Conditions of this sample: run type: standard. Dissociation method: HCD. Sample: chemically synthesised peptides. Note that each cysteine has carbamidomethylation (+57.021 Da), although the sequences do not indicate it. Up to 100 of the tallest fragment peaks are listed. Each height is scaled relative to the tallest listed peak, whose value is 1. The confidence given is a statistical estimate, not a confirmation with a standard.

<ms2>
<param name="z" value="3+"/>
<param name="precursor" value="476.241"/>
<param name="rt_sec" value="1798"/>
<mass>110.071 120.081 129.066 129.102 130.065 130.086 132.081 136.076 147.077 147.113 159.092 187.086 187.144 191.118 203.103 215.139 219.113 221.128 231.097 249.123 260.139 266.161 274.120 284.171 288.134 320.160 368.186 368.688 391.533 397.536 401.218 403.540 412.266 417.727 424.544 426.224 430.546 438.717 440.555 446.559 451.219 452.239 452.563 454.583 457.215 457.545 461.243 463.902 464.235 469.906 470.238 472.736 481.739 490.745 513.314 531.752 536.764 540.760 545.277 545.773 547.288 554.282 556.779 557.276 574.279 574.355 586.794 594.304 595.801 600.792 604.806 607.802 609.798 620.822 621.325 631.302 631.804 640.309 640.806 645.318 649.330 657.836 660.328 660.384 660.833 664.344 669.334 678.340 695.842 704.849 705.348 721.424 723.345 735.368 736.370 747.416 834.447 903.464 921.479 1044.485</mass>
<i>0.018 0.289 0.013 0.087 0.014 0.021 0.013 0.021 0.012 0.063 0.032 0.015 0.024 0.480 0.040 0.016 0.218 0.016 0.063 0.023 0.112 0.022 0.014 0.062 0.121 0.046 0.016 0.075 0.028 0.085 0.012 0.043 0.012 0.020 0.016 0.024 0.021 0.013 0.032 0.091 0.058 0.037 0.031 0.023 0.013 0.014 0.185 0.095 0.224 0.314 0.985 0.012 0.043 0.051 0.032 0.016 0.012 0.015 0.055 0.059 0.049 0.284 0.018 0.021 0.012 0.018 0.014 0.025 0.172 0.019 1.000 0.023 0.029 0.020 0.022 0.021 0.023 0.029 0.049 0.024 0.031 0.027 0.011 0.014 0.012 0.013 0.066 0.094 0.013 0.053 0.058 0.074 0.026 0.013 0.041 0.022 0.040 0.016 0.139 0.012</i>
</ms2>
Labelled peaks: 147.113 is y1 +K; 284.171 is y2 +H; 412.266 is y3 +K; 513.314 is y4 +T; 660.384 is y5 +F; 747.416 is y6 +S; 834.447 is y7 +S; 417.727 is y7++; 921.479 is y8 +S; 461.243 is y8++; 554.282 is y9++ +W; 604.806 is y10++ +T; 403.540 is y10+++; 678.340 is y11++ +F; 452.563 is y11+++; 219.113 is b2 +AF; 320.160 is b3 +T; 640.806 is b11++; 129.102 is y1-H2O; 130.086 is y1-NH3; 266.161 is y2-H2O; 903.464 is y8-H2O; 452.239 is y8-H2O++; 545.277 is y9-H2O++; 545.773 is y9-NH3++; 595.801 is y10-H2O++; 669.334 is y11-H2O++; 631.804 is b11-H2O++; 191.118 is a2; 470.238 is p-H2O+++; 221.128 is int. FT-CO; 249.123 is int. FT; 260.139 is int. TW-CO; 274.120 is int. WS; 288.134 is int. TW; 110.071 is imm H; 120.081 is imm F; 159.092 is imm W
Leading candidate: AFTWSSSFTKHK
Reliability: 99%
Mods: none; Calculated mass: 1425.7041 Da; Intensity explained: 69%; Order taken from the database: none